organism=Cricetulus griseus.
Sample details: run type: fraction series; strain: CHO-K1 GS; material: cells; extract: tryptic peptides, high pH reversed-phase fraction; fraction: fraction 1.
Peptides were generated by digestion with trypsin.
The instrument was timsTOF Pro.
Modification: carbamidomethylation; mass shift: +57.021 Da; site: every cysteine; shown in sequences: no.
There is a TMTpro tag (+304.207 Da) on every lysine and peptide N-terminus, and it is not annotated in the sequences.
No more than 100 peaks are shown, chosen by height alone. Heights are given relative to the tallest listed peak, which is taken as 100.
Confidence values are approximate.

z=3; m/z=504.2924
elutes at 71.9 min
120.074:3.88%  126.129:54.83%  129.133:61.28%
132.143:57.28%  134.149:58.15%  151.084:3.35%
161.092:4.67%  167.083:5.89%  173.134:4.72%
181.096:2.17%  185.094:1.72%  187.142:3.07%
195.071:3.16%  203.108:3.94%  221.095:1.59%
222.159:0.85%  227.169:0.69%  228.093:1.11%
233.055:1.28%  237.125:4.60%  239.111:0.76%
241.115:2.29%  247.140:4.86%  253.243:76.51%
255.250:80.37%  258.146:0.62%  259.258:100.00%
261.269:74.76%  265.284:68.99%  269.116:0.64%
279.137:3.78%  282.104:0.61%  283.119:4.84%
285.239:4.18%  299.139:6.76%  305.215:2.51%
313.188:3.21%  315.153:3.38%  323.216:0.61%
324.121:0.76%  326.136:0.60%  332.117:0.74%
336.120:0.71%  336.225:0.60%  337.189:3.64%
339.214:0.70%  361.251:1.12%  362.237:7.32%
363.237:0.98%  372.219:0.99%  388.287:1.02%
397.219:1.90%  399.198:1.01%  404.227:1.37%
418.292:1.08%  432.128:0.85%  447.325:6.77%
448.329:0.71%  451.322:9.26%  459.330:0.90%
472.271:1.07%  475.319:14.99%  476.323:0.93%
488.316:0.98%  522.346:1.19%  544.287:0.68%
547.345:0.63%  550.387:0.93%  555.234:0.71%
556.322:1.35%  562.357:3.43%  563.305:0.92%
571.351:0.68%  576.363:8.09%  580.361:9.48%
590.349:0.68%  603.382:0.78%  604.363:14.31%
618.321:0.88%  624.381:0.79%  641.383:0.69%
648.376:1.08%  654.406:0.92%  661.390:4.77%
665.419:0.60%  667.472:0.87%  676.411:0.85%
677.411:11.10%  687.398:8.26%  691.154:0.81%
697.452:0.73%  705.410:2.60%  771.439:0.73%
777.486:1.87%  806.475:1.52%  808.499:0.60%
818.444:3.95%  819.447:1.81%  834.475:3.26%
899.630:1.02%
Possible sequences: {"GLETEPEK": "high"}
PTMs: only the fixed ones
Cleavages seen: 7 of 7
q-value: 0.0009
Precursor neutral mass: 1509.855 Da
Peak labels: 451.322 -> y1 | 580.361 -> y2 | 677.411 -> y3 | 339.214 -> y3(2+) | 362.237 -> b1 | 475.319 -> b2 | 604.363 -> b3 | 705.410 -> b4 | 562.357 -> y2-H2O | 687.398 -> b4-H2O | 447.325 -> a2 | 576.363 -> a3 | 305.215 -> cleaved tag | 126.129 -> tag reporter | 129.133 -> tag reporter | 132.143 -> tag reporter | 134.149 -> tag reporter | 363.237 -> b1 isotope | 448.329 -> a2 isotope | 476.323 -> b2 isotope